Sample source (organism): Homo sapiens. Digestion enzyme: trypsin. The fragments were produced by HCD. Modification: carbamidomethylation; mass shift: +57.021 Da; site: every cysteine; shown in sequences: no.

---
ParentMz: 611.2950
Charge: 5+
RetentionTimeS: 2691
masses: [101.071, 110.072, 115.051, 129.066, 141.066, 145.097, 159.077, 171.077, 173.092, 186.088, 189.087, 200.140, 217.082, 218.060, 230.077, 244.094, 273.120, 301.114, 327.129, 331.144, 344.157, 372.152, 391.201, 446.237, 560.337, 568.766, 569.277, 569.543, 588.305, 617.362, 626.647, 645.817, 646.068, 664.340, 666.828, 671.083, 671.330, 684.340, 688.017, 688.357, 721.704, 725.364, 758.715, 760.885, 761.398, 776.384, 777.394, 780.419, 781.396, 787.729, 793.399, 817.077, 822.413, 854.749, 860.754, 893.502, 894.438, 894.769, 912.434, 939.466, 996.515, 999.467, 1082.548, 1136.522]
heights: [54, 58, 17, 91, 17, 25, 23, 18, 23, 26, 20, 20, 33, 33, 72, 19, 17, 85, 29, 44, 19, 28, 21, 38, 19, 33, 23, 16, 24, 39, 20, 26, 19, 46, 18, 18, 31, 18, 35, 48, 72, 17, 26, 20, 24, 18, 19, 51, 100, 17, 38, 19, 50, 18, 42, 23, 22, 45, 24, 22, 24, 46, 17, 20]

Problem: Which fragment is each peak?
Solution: 101.07: a2, 110.07: immonium H, 115.05: internal GG, 129.07: b2, 141.07: internal AS-H2O, 145.10: internal AT-CO, 159.08: internal AS, 173.09: internal AT, 186.09: b3, 189.09: internal TD-CO, 200.14: internal KA, 217.08: internal TD, 230.08: internal DN, 244.09: internal GDA, 273.12: a4, 301.11: b4, 344.16: a5, 372.15: b5, 391.20: y7^2+, 446.24: y4, 568.77: y10^2+, 588.31: y16^3+, 626.65: y17^3+, 664.34: y18^3+, 684.34: y6, 688.02: y19^3+, 688.36: y19^3+ iso1, 721.70: y20^3+, 725.36: y13^2+, 760.89: y14^2+, 781.40: y7, 793.40: y22^3+, 822.41: y23^3+, 860.75: y24^3+, 894.44: y25^3+, 894.77: y25^3+ iso1, 912.43: y8, 939.47: y17^2+, 999.47: y9, 1136.52: y10

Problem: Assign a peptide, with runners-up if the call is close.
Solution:
1) AGGDATDSSQTALDNKASLLHSMPTHSSPR - 99%